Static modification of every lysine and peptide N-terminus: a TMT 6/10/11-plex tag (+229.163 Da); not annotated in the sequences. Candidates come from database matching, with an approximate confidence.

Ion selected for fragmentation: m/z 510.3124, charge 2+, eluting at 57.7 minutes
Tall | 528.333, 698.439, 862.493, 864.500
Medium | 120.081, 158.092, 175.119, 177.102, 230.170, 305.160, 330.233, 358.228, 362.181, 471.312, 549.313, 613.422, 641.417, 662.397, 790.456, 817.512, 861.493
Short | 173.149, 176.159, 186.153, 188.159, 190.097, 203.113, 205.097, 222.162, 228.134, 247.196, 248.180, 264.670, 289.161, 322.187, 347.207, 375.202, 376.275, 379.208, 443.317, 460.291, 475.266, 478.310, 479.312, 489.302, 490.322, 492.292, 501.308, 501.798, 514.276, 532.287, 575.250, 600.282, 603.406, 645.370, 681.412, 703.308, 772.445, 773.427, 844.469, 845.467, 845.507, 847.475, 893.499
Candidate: QIGLGFR (confident, 99%)
Modifications: only the fixed ones
Bond coverage: 6 of 6
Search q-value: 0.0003
Precursor neutral mass: 1018.610 Da
Order not shown by the fragments: none
Fragment ions: 175.119 = y(1), 322.187 = y(2), 379.208 = y(3), 492.292 = y(4), 549.313 = y(5), 662.397 = y(6), 358.228 = b(1), 471.312 = b(2), 528.333 = b(3), 641.417 = b(4), 698.439 = b(5), 845.507 = b(6), 158.092 = y(1)-NH3, 305.160 = y(2)-NH3, 362.181 = y(3)-NH3, 475.266 = y(4)-NH3, 532.287 = y(5)-NH3, 645.370 = y(6)-NH3, 681.412 = b(5)-NH3, 330.233 = a(1), 443.317 = a(2), 613.422 = a(4), 817.512 = a(6), 501.308 = precursor-H2O++, 501.798 = precursor-NH3++, 177.102 = int(GF-CO), 205.097 = int(GF), 228.134 = int(GLG), 375.202 = int(GLGF), 120.081 = imm(F), 230.170 = whole tag

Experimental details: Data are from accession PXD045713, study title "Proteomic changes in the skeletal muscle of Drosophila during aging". This one is from Drosophila melanogaster. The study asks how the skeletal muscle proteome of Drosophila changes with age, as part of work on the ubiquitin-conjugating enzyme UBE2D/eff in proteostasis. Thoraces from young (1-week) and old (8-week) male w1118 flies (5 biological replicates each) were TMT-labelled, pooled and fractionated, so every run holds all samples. Experimental condition: run type: fraction series; strain: w1118; material: thorax (skeletal muscle), male; mixed conditions: age 1 week and 8 weeks; fraction: 4. Proteins were proteolysed with trypsin. MS instrument: Orbitrap Fusion | fragmentation: HCD.